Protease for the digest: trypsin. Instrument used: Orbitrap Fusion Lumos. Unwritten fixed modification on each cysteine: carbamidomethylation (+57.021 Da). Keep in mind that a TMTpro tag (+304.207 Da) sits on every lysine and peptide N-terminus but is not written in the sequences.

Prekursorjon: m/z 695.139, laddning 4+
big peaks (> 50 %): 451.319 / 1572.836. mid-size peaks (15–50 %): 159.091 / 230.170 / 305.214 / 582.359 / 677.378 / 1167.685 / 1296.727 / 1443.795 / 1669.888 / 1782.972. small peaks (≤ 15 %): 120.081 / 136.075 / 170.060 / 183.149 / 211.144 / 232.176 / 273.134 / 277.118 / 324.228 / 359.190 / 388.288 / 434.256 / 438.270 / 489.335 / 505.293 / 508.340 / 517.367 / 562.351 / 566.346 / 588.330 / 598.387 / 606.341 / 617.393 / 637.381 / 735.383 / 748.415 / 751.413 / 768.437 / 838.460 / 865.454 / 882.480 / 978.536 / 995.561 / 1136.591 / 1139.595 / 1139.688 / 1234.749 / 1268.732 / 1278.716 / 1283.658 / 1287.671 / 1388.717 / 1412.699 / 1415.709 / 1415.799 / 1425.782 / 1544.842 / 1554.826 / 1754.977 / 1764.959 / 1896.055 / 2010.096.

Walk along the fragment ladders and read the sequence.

With m/z 695.139 and charge 4+, the precursor has a neutral mass of 2776.527 Da.

y series | from C-terminus | start H2O + H+ (19.018):
y1 451.319: +432.301 = K(+304.21)
y2 582.359: +131.040 = M
y3 768.437: +186.078 = W
y4 882.480: +114.043 = N
y5 995.561: +113.081 = L/I
Delta (MH+ - last y): 1781.97 = a stretch that the mass alone does not identify

From a start of one proton (1.007), the b ions read from the N-terminal end:
b1 434.256: +433.249 = E with the terminal +304.21
b2 505.293: +71.037 = A
b3 606.341: +101.048 = T
b4 735.383: +129.042 = E
b5 1167.685: +432.302 = K(+304.21)
b6 1296.727: +129.042 = E
b7 1443.795: +147.068 = F
b8 1572.836: +129.041 = E
b9 1669.888: +97.052 = P
b10 1782.972: +113.084 = L/I
b11 1896.055: +113.083 = L/I
b12 2010.096: +114.041 = N
End of the b ladder to MH+ - H2O: 749.43 = a stretch that the mass alone does not identify

Matched to EATEKEFEPLLNWMK, 2776.529 Da calc. The ladders do not distinguish L from I.

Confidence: 99%
Peak labels: 120.081 -> imm. F, 159.091 -> imm. W, 183.149 -> internal-PL-CO, 211.144 -> internal-PL, 277.118 -> internal-EF, 305.214 -> whole tag, 324.228 -> internal-PLL, 434.256 -> b(1), 438.270 -> internal-PLLN, 451.319 -> y(1), 505.293 -> b(2), 562.351 -> internal-EK, 582.359 -> y(2), 588.330 -> b(3)-H2O, 606.341 -> b(3), 735.383 -> b(4), 751.413 -> y(3)-NH3, 768.437 -> y(3), 838.460 -> internal-EKEF, 865.454 -> y(4)-NH3, 882.480 -> y(4), 978.536 -> y(5)-NH3, 995.561 -> y(5), 1139.688 -> a(5), 1167.685 -> b(5), 1268.732 -> a(6), 1278.716 -> b(6)-H2O, 1296.727 -> b(6), 1415.799 -> a(7), 1425.782 -> b(7)-H2O, 1443.795 -> b(7), 1544.842 -> a(8), 1554.826 -> b(8)-H2O, 1572.836 -> b(8), 1669.888 -> b(9), 1754.977 -> a(10), 1764.959 -> b(10)-H2O, 1782.972 -> b(10), 1896.055 -> b(11), 2010.096 -> b(12)